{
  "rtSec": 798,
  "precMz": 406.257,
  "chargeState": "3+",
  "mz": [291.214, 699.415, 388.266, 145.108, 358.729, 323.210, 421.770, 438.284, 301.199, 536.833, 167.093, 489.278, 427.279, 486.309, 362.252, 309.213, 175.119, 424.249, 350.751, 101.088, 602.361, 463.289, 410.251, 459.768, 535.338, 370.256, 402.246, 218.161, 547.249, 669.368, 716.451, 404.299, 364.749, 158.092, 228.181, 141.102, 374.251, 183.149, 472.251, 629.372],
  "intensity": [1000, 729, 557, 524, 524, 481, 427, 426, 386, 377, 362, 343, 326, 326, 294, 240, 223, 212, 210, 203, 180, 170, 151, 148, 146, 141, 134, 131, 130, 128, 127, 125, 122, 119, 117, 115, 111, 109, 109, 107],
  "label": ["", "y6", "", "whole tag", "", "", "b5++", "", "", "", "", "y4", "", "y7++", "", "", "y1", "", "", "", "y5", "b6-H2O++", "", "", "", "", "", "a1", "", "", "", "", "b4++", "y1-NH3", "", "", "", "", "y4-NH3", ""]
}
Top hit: (itraq4)-TK(itraq4)PLNTVR (99%)
Modified residues: an iTRAQ 4-plex tag on the N-terminus and an iTRAQ 4-plex tag on K2
Theoretical neutral mass: 1215.7543 Da
Explained intensity: 32%
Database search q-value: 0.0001
From protein: Collagen alpha-1(XII) chain (COL12A1, Q99715)
Taxon: Homo sapiens

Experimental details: Organism(s): Homo sapiens. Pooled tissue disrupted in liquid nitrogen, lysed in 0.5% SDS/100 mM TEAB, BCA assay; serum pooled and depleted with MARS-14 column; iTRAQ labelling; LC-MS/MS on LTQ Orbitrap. The sample: material: brain vessel tissue; groups in itraq mix: control and three intracranial aneurysm subgroups (pooled). The sample was digested using trypsin. Acquired on LTQ Orbitrap with HCD.